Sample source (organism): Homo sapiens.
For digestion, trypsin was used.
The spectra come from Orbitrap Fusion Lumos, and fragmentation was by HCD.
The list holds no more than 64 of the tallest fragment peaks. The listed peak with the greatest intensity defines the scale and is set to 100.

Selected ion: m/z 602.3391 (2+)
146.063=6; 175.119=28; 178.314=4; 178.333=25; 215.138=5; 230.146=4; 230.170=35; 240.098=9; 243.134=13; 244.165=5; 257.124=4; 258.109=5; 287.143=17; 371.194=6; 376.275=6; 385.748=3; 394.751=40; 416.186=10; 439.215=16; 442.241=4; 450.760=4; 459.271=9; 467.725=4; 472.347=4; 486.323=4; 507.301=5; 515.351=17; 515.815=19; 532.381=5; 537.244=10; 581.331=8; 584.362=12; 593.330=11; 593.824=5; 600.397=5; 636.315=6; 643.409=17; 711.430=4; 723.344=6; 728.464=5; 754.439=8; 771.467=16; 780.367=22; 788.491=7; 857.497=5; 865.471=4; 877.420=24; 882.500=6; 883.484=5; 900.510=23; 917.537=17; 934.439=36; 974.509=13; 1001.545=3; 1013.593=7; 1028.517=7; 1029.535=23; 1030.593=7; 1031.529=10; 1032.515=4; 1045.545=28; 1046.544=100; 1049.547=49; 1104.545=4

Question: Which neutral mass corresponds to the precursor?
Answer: The value is 1202.664 Da, the product of (m/z − 1.00728) and 2.

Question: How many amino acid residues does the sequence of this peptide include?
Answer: 7 amino acid residues.

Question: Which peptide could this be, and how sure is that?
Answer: (+42.01)-MIEQQK(+229.16)R
Confidence: very high

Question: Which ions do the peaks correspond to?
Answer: a1 at 146.063, y1 at 175.119, tag ion at 230.170, b2 at 287.143, internal-IEQ at 371.194, y4 2+ at 394.751, b3 at 416.186, y5-NH3 2+ at 450.760, y5 2+ at 459.271, y6-NH3 2+ at 507.301, y2-NH3 at 515.351, y6 2+ at 515.815, y2 at 532.381, precursor-H2O 2+ at 593.330, precursor-NH3 2+ at 593.824, y3-NH3 at 643.409, y4-NH3 at 771.467, y4 at 788.491, y5-NH3 at 900.510, y5 at 917.537, y6-NH3 at 1013.593

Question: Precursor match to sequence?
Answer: The error is -0.7 ppm, given a calculated m/z of 602.3395.

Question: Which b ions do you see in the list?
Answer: b2 and b3.

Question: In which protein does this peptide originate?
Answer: U5 small nuclear ribonucleoprotein 40 kDa protein (SNRNP40, Q96DI7), residues 1 to 7.